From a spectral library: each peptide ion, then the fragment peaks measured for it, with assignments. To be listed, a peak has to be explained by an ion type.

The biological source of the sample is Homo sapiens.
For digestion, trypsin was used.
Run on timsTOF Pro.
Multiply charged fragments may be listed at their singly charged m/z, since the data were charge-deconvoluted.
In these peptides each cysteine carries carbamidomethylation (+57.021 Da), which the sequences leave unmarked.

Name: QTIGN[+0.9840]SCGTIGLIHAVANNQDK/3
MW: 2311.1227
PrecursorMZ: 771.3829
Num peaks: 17
326.168 3 b3-NH3
382.211 3 b4-H2O
400.215 10 b4
498.751 4 y9^2
618.282 9 y5
689.317 25 y6
855.948 10 y16^2
859.418 7 y8
956.962 24 y18^2
985.491 11 y19^2
996.473 5 y9
1090.493 5 b11
1279.680 11 y12
1550.837 22 y15
1904.931 9 b19-H2O
2083.017 19 y20
2312.137 100 parent
Confidence: 90%

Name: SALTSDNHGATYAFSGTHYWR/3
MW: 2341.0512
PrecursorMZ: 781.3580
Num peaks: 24
272.160 8 b3
292.130 5 internal FSG
355.193 10 b4-H2O
361.198 31 y2
433.693 8 b9-NH3^2
524.267 15 y3
527.254 12 y8^2
557.259 16 b6-H2O
644.311 9 y10^2
661.326 30 y4
694.833 10 y11^2
826.378 11 b8
827.383 12 y14^2
884.406 26 y15^2
906.421 67 y7
976.428 9 y17-H2O^2
1053.492 20 y8
1055.494 13 b11
1271.557 22 b13-H2O
1563.649 18 b16-NH3
1681.766 12 b17
1969.866 72 y17
2070.903 100 y18
2183.990 38 y19
Confidence: 99%

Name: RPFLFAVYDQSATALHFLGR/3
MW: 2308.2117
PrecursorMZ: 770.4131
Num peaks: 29
401.223 2 b3
423.234 2 internal TALH
492.289 13 y4
514.313 4 b4
536.797 4 y10^2
591.819 4 y11-H2O^2
600.830 3 y11^2
629.353 22 y5
661.374 4 b5
689.849 3 b12-NH3^2
732.419 13 b6
742.434 21 y6
764.737 4 parent-NH3^3
813.473 16 y7
831.490 31 b7
897.510 4 y8-NH3
909.474 4 b16^2
914.522 23 y8
985.559 9 y9
994.560 4 b8
1072.601 5 y10
1077.053 3 y19^2
1109.580 16 b9
1306.659 11 b11-H2O
1324.668 3 b11
1395.708 2 b12
1478.734 9 y13
1549.796 7 b14-H2O
2309.221 100 parent
Confidence: 99%